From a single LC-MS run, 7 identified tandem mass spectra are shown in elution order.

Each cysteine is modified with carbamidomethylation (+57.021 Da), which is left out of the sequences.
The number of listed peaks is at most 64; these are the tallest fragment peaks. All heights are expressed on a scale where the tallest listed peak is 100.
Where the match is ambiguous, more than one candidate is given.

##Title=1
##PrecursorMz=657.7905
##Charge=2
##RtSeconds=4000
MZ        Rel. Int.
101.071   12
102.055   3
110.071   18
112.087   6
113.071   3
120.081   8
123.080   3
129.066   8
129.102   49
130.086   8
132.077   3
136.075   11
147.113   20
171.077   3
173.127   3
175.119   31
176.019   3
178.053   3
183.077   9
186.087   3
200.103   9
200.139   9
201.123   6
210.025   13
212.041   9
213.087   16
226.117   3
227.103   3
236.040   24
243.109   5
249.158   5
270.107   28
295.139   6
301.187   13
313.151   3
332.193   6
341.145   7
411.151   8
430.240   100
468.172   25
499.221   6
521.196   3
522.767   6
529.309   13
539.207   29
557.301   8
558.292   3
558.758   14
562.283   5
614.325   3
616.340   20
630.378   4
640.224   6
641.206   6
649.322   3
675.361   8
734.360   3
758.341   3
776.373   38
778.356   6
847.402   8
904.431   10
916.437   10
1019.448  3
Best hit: [-17.0265]-QSPDGACSVPSAR (confident, 99%)
Modifications: cyclisation to pyroglutamate on the N-terminus | Precursor error: -0.4 ppm | Cleavages seen: 9 of 12 | Observed mass: 1313.566 Da
Labelled peaks: 101.07 imm. Q; 112.09 imm. R-NH3; 129.07 internal GA; 171.08 a2; 175.12 y1; 213.09 internal PD; 270.11 internal PDG; 341.15 internal PDGA; 411.15 b4; 430.24 y4; 468.17 b5; 521.20 b6-H2O; 529.31 y5; 539.21 b6; 558.76 y11(2+); 616.34 y6; 776.37 y7; 847.40 y8; 904.43 y9; 1019.45 y10

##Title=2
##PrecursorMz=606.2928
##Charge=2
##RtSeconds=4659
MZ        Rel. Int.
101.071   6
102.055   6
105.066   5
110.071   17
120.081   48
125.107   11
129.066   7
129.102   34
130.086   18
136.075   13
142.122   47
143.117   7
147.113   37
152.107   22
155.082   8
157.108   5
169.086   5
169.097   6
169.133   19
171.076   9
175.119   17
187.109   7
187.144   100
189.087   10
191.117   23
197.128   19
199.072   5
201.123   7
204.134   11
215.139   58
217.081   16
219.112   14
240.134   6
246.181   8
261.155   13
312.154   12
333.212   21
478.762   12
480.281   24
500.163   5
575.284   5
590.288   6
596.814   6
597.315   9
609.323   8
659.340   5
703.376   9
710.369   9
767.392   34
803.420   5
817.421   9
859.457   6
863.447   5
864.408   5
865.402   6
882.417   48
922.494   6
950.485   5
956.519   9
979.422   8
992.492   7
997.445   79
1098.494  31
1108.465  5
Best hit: LTDN[+0.9840]GTEFSVK (confident, 99%)
Modifications: deamidation on N4 | Precursor error: -0.6 ppm | Cleavages seen: 10 of 10 | Observed mass: 1210.571 Da
Labelled peaks: 102.06 imm. E; 120.08 imm. F; 129.10 y1-H2O; 130.09 y1-NH3; 147.11 y1; 169.10 internal SV-H2O; 187.11 internal SV; 187.14 a2; 189.09 internal TD-CO; 197.13 b2-H2O; 199.07 internal TD-H2O; 215.14 b2; 217.08 internal TD; 246.18 y2; 312.15 b3-H2O; 333.21 y3; 480.28 y4; 609.32 y5; 710.37 y6; 767.39 y7; 864.41 y8-H2O; 882.42 y8; 997.45 y9; 1098.49 y10

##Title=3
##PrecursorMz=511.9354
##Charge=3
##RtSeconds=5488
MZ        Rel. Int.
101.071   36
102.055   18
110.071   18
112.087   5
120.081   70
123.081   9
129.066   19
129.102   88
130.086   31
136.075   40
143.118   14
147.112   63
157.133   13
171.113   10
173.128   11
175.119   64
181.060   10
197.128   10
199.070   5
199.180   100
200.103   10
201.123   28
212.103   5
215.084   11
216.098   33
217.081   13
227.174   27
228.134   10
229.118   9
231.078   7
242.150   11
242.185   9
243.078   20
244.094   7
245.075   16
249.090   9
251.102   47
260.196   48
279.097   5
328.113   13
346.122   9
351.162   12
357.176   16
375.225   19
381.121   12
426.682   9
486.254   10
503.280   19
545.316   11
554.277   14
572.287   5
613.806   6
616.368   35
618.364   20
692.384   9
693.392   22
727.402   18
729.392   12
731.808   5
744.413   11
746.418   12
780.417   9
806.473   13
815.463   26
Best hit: IIDETM[+15.9949]AQLQDLK (fairly confident, 90%)
Modifications: oxidation on M6 | Precursor error: +5.7 ppm | Cleavages seen: 9 of 12 | Observed mass: 1532.784 Da
Labelled peaks: 101.07 imm. Q; 102.06 imm. E; 129.10 y1-H2O; 130.09 y1-NH3; 147.11 y1; 199.18 a2; 227.17 b2; 242.19 y2-H2O; 260.20 y2; 328.11 internal DET-H2O; 346.12 internal DET; 357.18 internal LQD; 375.23 y3; 486.25 y4-NH3; 503.28 y4; 554.28 b5-H2O; 572.29 b5; 616.37 y5; 727.40 y6-NH3; 744.41 y6; 815.46 y7

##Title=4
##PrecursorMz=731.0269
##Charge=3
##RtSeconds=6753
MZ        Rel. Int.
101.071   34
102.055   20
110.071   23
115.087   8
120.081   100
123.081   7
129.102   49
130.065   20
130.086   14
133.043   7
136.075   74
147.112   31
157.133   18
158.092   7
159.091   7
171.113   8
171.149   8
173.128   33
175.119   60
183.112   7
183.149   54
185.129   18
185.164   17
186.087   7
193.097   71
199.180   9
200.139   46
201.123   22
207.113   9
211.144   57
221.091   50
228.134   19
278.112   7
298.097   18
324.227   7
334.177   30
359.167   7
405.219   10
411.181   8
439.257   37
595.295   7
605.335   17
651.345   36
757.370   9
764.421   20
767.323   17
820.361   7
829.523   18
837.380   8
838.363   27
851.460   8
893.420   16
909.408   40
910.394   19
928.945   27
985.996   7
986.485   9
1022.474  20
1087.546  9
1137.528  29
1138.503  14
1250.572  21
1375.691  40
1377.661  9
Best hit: GYLAICHPEEQQLSFIER selected as M+1 (fairly confident, 90%)
Modifications: only the fixed ones | Cleavages seen: 7 of 17 | Observed mass: 2190.059 Da (M+1 peak)
Labelled peaks: 101.07 imm. Q; 102.06 imm. E; 110.07 imm. H; 120.08 imm. F; 133.04 imm. C(cam); 136.08 imm. Y; 158.09 y1-NH3; 175.12 y1; 193.10 a2; 221.09 b2; 334.18 b3; 405.22 b4; 411.18 internal ICH; 651.35 y5; 764.42 y6; 893.42 y14(2+); 928.95 y15(2+); 1375.69 y11

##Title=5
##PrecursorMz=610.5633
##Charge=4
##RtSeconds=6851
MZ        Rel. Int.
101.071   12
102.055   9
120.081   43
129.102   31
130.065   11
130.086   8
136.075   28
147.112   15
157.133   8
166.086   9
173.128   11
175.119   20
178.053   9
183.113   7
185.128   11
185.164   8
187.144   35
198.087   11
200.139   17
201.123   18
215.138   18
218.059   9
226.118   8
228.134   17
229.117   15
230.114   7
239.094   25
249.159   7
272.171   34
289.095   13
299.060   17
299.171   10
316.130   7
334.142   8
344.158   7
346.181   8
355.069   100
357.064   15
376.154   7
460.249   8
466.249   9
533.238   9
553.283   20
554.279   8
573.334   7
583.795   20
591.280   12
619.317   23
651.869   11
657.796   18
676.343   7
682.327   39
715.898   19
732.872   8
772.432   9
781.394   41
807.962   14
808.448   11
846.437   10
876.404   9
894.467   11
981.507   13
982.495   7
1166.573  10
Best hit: TLM[+15.9949]TQIDGVNLAANSLVESGHPR (confident, 99%)
Modifications: oxidation on M3 | Precursor error: +0.7 ppm | Cleavages seen: 14 of 22 | Observed mass: 2438.224 Da
Labelled peaks: 101.07 imm. Q; 102.06 imm. E; 175.12 y1; 187.14 a2; 215.14 b2; 272.17 y2; 299.17 internal NLA; 344.16 b3-H2O; 466.25 y4; 553.28 y5; 583.80 y11(2+); 591.28 b5; 619.32 y12(2+); 682.33 y6; 732.87 y14(2+); 781.39 y7; 876.40 b8; 894.47 y8; 981.51 y9; 1166.57 y11

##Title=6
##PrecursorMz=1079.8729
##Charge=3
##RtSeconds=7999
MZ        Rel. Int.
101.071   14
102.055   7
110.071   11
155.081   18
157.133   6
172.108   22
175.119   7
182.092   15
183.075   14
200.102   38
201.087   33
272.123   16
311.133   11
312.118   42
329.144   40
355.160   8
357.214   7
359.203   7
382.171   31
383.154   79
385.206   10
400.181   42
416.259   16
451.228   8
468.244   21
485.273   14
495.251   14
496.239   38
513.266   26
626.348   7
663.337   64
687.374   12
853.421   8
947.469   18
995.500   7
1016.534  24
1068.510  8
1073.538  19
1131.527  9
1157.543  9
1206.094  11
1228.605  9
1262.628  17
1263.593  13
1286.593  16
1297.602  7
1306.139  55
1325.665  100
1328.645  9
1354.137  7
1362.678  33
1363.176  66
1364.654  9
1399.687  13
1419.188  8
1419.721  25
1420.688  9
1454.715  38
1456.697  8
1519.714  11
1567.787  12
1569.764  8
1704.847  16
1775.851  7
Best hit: QAEAILSNQEYTLAHLEPPDSLEAAEAGIR selected as M+1 (fairly confident, 90%)
Modifications: none | Cleavages seen: 16 of 29 | Observed mass: 3236.597 Da (M+1 peak)
Labelled peaks: 101.07 a1; 102.06 imm. E; 110.07 imm. H; 172.11 a2; 175.12 y1; 182.09 b2-H2O; 183.08 b2-NH3; 200.10 b2; 201.09 internal AE; 272.12 internal AEA; 311.13 b3-H2O; 312.12 b3-NH3; 329.14 b3; 382.17 b4-H2O; 383.15 b4-NH3; 385.21 internal AEAI; 400.18 b4; 416.26 y4; 451.23 internal AHLE; 485.27 a5; 495.25 b5-H2O; 496.24 b5-NH3; 513.27 b5; 626.35 b6; 663.34 y13(2+); 687.37 y7; 947.47 b17-H2O(2+); 995.50 y19(2+); 1016.53 y10; 1073.54 p-H2O(3+); 1228.61 y12; 1262.63 y23(2+); 1297.60 y24-NH3(2+); 1306.14 y24(2+); 1325.67 y13; 1362.68 y25(2+); 1363.18 y25(2+) isotope; 1454.72 y14; 1567.79 y15; 1704.85 y16

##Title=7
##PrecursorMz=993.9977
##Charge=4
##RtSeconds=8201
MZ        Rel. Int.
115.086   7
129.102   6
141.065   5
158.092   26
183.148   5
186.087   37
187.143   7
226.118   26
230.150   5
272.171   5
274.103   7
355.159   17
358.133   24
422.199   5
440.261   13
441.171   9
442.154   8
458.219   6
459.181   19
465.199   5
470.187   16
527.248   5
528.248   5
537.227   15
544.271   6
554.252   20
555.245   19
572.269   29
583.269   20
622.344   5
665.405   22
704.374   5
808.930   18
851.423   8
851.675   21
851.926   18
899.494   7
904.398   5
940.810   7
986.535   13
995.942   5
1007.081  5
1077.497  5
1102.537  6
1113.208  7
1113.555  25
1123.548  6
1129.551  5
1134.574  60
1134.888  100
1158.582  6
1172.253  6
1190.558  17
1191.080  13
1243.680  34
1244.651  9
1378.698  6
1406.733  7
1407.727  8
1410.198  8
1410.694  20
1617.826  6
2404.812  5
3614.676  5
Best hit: NAGDTLPQEDLPLTKPEM[+15.9949]FENPLYGSLSSFPKPAPR (fairly confident, 90%)
Modifications: oxidation on M18 | Precursor error: +0.0 ppm | Cleavages seen: 14 of 35 | Observed mass: 3971.962 Da
Labelled peaks: 158.09 a2; 186.09 b2; 226.12 internal PQ; 230.15 internal TK; 272.17 y2; 274.10 internal GDT; 355.16 internal PQE; 358.13 b4; 440.26 y4; 441.17 b5-H2O; 442.15 b5-NH3; 459.18 b5; 470.19 internal PQED; 544.27 a6; 554.25 b6-H2O; 555.25 b6-NH3; 572.27 b6; 583.27 internal PQEDL; 622.34 y12(2+); 665.41 y6; 808.93 y15(2+); 899.49 y8; 986.54 y9; 1134.57 y30(3+); 1158.58 y21-CH4SO(2+); 1172.25 y31(3+); 1190.56 y21(2+); 1243.68 y12; 1406.73 y13; 1407.73 y13 isotope; 1410.20 y25(2+); 1410.69 y25(2+) isotope

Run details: The sample derives from Homo sapiens. Recorded for this sample: strain: primary erythroid progenitor (CFU-E) cells; material: whole cell lysate; clinical group: healthy donor; treatment: unstimulated, growth factor deprived; method: label-free LC-MS/MS, Q Exactive. Digestion of the proteins employed trypsin. Fragmentation: HCD.